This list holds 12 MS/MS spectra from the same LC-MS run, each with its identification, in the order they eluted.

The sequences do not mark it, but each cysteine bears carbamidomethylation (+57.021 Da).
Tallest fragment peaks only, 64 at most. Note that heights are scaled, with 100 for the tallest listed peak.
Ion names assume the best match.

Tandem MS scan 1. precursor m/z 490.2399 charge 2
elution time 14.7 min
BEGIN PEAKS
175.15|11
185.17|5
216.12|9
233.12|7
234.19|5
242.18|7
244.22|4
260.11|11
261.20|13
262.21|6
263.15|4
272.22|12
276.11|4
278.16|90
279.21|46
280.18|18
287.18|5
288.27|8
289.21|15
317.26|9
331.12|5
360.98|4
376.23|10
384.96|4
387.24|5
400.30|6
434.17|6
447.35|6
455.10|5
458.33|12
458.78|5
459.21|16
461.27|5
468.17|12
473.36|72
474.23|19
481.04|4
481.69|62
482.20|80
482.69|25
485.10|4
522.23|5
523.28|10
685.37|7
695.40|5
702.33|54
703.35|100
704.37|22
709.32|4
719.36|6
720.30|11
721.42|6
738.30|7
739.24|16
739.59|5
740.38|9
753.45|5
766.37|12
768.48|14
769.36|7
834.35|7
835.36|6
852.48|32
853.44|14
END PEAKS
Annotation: y2 +MK at 278.16, y4 +ED at 522.23, y6 +TD at 738.30, b2 +KL at 242.18, b4 +TD at 458.33, b6 +ED at 702.33, y2-H2O at 260.11, y2-NH3 at 261.20, y3-NH3 at 376.23, y6-H2O at 720.30, y7-NH3 at 834.35, b6-NH3 at 685.37, prec-H2O²⁺ at 481.69, prec-NH3²⁺ at 482.20
Likeliest peptide: KLTDEDMK (prob. 0.85); something else (prob. 0.15)
Organism: Prymnesium parvum
Residues the ladder does not order: K1-L2, T3-D4, E5-D6, M7-K8

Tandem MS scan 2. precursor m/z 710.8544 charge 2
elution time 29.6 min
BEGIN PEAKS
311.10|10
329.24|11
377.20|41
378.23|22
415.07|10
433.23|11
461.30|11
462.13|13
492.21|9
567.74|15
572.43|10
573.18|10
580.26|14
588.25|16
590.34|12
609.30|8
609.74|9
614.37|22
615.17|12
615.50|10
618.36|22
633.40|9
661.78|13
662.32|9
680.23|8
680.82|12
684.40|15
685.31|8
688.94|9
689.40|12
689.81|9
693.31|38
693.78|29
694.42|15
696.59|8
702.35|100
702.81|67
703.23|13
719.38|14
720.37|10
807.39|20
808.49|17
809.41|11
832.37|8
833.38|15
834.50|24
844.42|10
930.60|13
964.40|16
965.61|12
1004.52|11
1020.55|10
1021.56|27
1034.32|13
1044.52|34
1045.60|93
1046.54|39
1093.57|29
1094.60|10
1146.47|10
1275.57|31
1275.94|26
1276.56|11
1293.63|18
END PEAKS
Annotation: y3 +TEK at 377.20, y4 +D at 492.21, y7 +PMS at 807.39, y9 +GR at 1020.55, b6 at 614.37, b10 at 1044.52, b7-H2O or y6-NH3 at 693.31, prec-H2O²⁺ at 702.35, prec-NH3²⁺ at 702.81
Likeliest peptide: VSTLGRPMSDTEK (prob. 0.99)
Organism: Prymnesium parvum
Residues the ladder does not order: V1-L4, G5-R6, P7-S9, T11-K13

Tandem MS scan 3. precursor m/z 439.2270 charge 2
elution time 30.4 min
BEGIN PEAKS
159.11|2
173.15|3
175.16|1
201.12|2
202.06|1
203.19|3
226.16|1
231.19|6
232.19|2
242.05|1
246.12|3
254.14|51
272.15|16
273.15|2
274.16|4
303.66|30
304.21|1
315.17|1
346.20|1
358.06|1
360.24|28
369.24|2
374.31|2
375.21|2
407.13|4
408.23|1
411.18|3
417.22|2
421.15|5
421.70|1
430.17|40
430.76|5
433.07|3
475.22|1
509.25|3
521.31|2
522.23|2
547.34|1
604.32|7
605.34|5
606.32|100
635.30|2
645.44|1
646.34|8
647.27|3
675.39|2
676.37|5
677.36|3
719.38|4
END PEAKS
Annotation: y1 +R at 175.16, y3 +NG at 346.20, y4 +Y at 509.25, y5 +P at 606.32, y5²⁺ at 303.66, y6 +L at 719.38, y6²⁺ at 360.24, b3 +GTL at 272.15, b4 +P at 369.24, b6 +YN at 646.34, b3-H2O at 254.14, prec-H2O²⁺ at 430.17, b6 iso1 at 647.27
Likeliest peptide: GTLPYNGR (prob. 0.99)
Organism: Prymnesium parvum
Residues the ladder does not order: G1-T2

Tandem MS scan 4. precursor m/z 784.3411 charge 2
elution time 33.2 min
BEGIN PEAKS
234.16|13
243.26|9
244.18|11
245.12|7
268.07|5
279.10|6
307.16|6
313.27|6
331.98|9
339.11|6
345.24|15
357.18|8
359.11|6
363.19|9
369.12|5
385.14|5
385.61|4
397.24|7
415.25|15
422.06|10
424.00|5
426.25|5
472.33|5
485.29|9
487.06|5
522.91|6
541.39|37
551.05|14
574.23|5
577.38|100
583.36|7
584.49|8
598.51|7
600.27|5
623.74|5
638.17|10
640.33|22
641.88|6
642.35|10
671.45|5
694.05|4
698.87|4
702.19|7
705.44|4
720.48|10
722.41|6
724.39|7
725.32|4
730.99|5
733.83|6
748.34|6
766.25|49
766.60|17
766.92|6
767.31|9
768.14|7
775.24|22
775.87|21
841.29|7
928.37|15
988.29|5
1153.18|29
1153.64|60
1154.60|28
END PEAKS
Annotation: y7 at 841.29, y8 +S at 928.37, y11 +PGA at 1153.64, y11²⁺ at 577.38, y12²⁺ +E at 641.88, b4 at 415.25, b7 +PGA at 640.33, b4-H2O at 397.24, a6 at 541.39, prec-H2O²⁺ at 775.24, y11 iso1 at 1154.60
Likeliest peptide: ATLEPGASSTCSACR (prob. 0.90)
Organism: Prymnesium parvum
Residues the ladder does not order: A1-L3, P5-A7, S9-R15

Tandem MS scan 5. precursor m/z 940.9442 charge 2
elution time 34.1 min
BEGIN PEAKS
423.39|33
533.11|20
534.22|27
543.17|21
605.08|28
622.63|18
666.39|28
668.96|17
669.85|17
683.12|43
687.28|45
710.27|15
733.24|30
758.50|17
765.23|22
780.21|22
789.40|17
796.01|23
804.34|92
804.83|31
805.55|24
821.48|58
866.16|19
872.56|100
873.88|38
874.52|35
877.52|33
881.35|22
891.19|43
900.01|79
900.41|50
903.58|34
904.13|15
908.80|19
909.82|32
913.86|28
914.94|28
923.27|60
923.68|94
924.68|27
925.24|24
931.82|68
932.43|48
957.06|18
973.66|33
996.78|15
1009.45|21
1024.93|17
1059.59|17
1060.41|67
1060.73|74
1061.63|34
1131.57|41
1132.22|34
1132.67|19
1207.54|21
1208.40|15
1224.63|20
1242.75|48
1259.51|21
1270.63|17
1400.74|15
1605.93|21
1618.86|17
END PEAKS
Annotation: y6 at 687.28, y8 +GQ at 872.56, y9 +T at 973.66, y10 +S at 1060.73, y11 +A at 1131.57, y12 +Q at 1259.51, y15 +FQA at 1605.93, b3 +QM(+15.99)F at 423.39, b7 at 821.48, b9 +ST at 1009.45, b4-NH3 at 534.22, b7-NH3 at 804.34, prec-H2O²⁺ at 931.82, y10 iso1 at 1061.63
Likeliest peptide: QM(+15.99)FQAQASTGQNQQVAK (prob. 0.99)
Organism: Prymnesium parvum
Residues the ladder does not order: Q1-M2, Q4-A5, G10-Q11, N12-K17

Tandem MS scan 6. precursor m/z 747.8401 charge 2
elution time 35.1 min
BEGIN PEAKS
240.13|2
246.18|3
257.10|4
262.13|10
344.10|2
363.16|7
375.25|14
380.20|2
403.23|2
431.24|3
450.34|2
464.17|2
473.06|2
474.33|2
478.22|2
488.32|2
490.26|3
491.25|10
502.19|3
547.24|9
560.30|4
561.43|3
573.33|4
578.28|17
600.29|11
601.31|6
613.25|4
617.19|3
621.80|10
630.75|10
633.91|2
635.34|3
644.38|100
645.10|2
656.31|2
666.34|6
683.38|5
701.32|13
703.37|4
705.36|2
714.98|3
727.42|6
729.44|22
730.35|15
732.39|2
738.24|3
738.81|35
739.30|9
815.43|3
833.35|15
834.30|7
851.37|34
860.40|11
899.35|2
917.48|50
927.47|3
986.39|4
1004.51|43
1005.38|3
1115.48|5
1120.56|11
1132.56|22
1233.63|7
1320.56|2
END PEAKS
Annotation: y2 +SR at 262.13, y3 +I at 375.25, y4 +D at 490.26, y5 +G at 547.24, y6 +P at 644.38, y8 +DT at 860.40, y9 +G at 917.48, y10 +S at 1004.51, y11 +Q at 1132.56, y12²⁺ +Q at 630.75, y13²⁺ +A at 666.34, b3 +YAQ at 363.16, b4 +Q at 491.25, b5 +S at 578.28, b6 +G at 635.34, b8 +DT at 851.37, b11 +PGD at 1120.56, b12 +I at 1233.63, b13 +S at 1320.56, y7-H2O at 727.42, y9-H2O at 899.35, y10-H2O at 986.39, y11-NH3 at 1115.48, y12-H2O²⁺ at 621.80, b4-NH3 at 474.33, b5-H2O at 560.30, b6-H2O at 617.19, b7-H2O at 732.39, b8-H2O at 833.35, prec-H2O²⁺ at 738.81
Likeliest peptide: YAQQSGDTPGDISR (prob. 0.99)
Organism: Prymnesium parvum
Residues the ladder does not order: D7-T8

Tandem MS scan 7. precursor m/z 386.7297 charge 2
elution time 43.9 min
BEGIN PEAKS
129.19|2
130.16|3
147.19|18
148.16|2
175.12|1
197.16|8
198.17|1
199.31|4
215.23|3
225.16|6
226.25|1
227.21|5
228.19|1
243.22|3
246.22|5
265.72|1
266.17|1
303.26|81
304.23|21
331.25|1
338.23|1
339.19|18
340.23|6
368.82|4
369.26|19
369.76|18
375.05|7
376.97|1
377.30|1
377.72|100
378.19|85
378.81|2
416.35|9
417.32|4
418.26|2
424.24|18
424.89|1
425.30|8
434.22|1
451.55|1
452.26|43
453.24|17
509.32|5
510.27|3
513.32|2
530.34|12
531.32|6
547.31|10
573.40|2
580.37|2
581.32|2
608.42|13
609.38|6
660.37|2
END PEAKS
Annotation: y1 +K at 147.19, y2 +V at 246.22, y3 +G at 303.26, y4 +L at 416.35, y5 +N at 530.34, b2 +EI at 243.22, y1-H2O at 129.19, y1-NH3 at 130.16, b2-H2O at 225.16, b3-H2O at 339.19, b4-H2O at 452.26, b5-H2O at 509.32, b6-H2O at 608.42, a2 at 215.23, prec-H2O²⁺ at 377.72
Likeliest peptide: EINLGVK (prob. 0.99)
Organism: Prymnesium parvum
Residues the ladder does not order: E1-I2

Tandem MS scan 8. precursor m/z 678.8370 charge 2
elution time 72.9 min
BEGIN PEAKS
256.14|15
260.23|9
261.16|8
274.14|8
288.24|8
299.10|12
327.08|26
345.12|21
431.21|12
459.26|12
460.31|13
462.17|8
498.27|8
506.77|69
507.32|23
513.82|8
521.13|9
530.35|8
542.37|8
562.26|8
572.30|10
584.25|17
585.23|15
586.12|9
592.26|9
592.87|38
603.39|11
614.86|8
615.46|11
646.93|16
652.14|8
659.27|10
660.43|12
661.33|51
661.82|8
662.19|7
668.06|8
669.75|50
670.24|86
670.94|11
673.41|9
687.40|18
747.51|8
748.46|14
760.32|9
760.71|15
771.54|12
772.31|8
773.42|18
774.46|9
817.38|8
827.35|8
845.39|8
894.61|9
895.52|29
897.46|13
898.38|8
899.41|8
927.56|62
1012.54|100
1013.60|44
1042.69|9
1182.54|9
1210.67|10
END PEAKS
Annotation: y2 +LR at 288.24, y4 +NG at 459.26, y5 +L at 572.30, y6 +D at 687.40, y9 +PEV at 1012.54, y9²⁺ at 506.77, y10²⁺ +A at 542.37, b3 +ADS at 274.14, b4 +A at 345.12, b12 at 1182.54, y8-H2O at 897.46, b3-H2O at 256.14, b4-H2O at 327.08, prec-H2O²⁺ at 669.75, y9 iso1 at 1013.60
Likeliest peptide: ADSAPEVDLNGLR (prob. 0.99)
Organism: Prymnesium parvum
Residues the ladder does not order: A1-S3, P5-V7, N10-G11

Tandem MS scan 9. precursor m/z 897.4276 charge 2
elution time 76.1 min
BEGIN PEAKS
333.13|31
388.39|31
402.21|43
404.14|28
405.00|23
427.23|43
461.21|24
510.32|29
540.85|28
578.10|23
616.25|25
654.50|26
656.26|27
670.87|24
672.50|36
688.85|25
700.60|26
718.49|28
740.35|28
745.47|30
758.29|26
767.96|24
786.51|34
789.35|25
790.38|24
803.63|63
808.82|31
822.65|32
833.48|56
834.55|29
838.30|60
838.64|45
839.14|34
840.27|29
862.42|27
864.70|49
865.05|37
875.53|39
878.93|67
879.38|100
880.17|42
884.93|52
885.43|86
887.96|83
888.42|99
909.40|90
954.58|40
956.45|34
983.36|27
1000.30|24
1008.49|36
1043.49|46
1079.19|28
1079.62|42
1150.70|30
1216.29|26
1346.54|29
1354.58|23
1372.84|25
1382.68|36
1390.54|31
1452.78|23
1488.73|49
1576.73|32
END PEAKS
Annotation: y3 +DAK at 333.13, y4 +A at 404.14, y8 at 838.30, y9 +A at 909.40, y10 +V at 1008.49, y11 +A at 1079.62, b10 at 885.43, b11 +A at 956.45, b12 +S at 1043.49, b15 +M(+15.99)TV at 1390.54, b17 +AD at 1576.73, y16-H2O²⁺ at 767.96, prec-H2O²⁺ at 888.42
Likeliest peptide: AAVSEAADAVASM(+15.99)TVADAK (prob. 0.90)
Organism: Prymnesium parvum
Residues the ladder does not order: A1-D8, M13-V15, A18-K19

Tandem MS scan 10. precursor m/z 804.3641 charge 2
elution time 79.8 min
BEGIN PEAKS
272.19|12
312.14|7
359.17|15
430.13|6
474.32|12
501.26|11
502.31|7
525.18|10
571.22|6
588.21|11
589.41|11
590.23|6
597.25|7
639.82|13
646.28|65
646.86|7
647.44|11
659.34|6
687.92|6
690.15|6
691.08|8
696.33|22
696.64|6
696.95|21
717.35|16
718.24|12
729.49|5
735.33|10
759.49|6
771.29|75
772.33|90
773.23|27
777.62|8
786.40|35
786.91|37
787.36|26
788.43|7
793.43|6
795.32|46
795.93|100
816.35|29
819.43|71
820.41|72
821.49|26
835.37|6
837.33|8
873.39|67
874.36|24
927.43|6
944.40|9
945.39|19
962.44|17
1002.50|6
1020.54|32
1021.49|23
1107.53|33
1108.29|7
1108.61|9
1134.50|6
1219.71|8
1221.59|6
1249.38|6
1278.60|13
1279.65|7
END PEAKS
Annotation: y2 +PR at 272.19, y3 +S at 359.17, y4 +D at 474.32, y5 +D at 589.41, y6 +G at 646.28, y7 +L at 759.49, y8 +G at 816.35, y9 +G at 873.39, y10 +F at 1020.54, y11 +S at 1107.53, y13 +GN at 1278.60, y13²⁺ at 639.82, y14²⁺ +L at 696.33, b5 at 501.26, b6 +S at 588.21, b7 +F at 735.33, b10 +GGL at 962.44, b12 +GD at 1134.50, b13 +D at 1249.38, b3-H2O at 312.14, b7-H2O at 717.35, b10-H2O at 944.40, b10-NH3 at 945.39, prec-H2O²⁺ at 795.32, y5 iso1 at 590.23, y9 iso1 at 874.36, y10 iso1 at 1021.49, y13 iso1 at 1279.65
Likeliest peptide: DTLGNSFGGLGDDSPR (prob. 0.99)
Organism: Prymnesium parvum
Residues the ladder does not order: D1-T2, G4-N5, P15-R16

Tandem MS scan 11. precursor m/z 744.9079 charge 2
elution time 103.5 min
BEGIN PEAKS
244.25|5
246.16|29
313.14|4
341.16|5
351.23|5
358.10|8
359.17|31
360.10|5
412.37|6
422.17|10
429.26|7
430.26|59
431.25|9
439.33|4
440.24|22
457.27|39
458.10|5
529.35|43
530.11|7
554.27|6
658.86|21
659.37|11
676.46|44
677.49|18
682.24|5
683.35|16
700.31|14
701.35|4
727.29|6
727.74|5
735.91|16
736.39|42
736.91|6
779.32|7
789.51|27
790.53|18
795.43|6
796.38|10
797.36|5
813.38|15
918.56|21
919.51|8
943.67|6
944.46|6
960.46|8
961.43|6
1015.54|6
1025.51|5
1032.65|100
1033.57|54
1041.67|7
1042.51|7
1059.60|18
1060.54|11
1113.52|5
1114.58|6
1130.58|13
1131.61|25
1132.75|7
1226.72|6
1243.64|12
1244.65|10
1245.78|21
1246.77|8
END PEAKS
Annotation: y2 +AR at 246.16, y3 +I at 359.17, y4 +A at 430.26, y5 +V at 529.35, y6 +F at 676.46, y7 +L at 789.51, y8 +E at 918.56, y9 +N at 1032.65, y10 +V at 1131.61, y11 +N at 1245.78, y12²⁺ +A at 658.86, b3 +TAA at 244.25, b4 +N at 358.10, b5 +V at 457.27, b7 +NE at 700.31, b8 +L at 813.38, b9 +F at 960.46, b10 +V at 1059.60, b11 +A at 1130.58, b12 +I at 1243.64, y9-NH3 at 1015.54, y10-NH3 at 1114.58, b4-NH3 at 341.16, b5-H2O at 439.33, b5-NH3 at 440.24, b6-NH3 at 554.27, b7-H2O at 682.24, b7-NH3 at 683.35, b8-H2O at 795.43, b8-NH3 at 796.38, b10-H2O at 1041.67, b10-NH3 at 1042.51, b11-NH3 at 1113.52, b12-NH3 at 1226.72, a5 at 429.26, prec-H2O²⁺ at 736.39, y3 iso1 at 360.10, y4 iso1 at 431.25, b5 iso1 at 458.10, y6 iso1 at 677.49, b7 iso1 at 701.35, y7 iso1 at 790.53, b8-NH3 iso1 at 797.36, y8 iso1 at 919.51, b9 iso1 at 961.43, y9 iso1 at 1033.57, b10 iso1 at 1060.54, y10 iso1 at 1132.75, b12 iso1 at 1244.65, y11 iso1 at 1246.77
Likeliest peptide: TAANVNELFVAIAR (prob. 0.99)
Organism: Prymnesium parvum
Residues the ladder does not order: T1-A2, A13-R14

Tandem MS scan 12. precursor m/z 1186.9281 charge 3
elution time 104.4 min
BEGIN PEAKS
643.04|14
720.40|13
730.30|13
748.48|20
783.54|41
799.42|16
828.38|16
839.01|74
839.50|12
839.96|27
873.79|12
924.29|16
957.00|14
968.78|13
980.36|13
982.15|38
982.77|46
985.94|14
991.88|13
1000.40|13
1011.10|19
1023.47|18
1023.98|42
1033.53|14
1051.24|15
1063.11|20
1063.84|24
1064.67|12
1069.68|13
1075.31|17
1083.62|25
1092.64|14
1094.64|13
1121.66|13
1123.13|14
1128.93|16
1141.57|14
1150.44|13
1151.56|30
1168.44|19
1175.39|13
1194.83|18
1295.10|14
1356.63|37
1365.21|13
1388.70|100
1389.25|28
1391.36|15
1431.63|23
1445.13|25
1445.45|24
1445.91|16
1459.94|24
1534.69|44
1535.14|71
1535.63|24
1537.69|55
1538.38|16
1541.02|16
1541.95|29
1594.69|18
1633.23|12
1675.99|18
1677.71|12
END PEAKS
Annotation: y16 at 1541.95, y24³⁺ at 730.30, y25²⁺ +G at 1123.13, y26²⁺ +G at 1151.56, y30²⁺ at 1388.70, y31²⁺ +L at 1445.45, b8 at 783.54, y22²⁺ or b22-H2O²⁺ at 1000.40, y24²⁺ or b24²⁺ at 1094.64, b34²⁺ or y33²⁺ at 1537.69, y34²⁺ or b35²⁺ at 1594.69
Likeliest peptide: GNISLGQLPM(+15.99)ETGGMGGSSLGGLGSFGASTAPAPLKPK (prob. 0.90)
Organism: Prymnesium parvum
Residues the ladder does not order: G1-Q7, P9-T12, M15-G22, L23-K38

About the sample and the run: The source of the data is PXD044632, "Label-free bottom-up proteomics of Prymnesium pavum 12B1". The sample analysed here came from Prymnesium parvum. The sample: strain: 12B1; material: lyophilized cell pellet; extract: tryptic peptides (urea/SDS lysate). The digest was prepared with trypsin. Instrument: Orbitrap Fusion, CID. Fragment masses are of low resolution, good to about 0.5 m/z.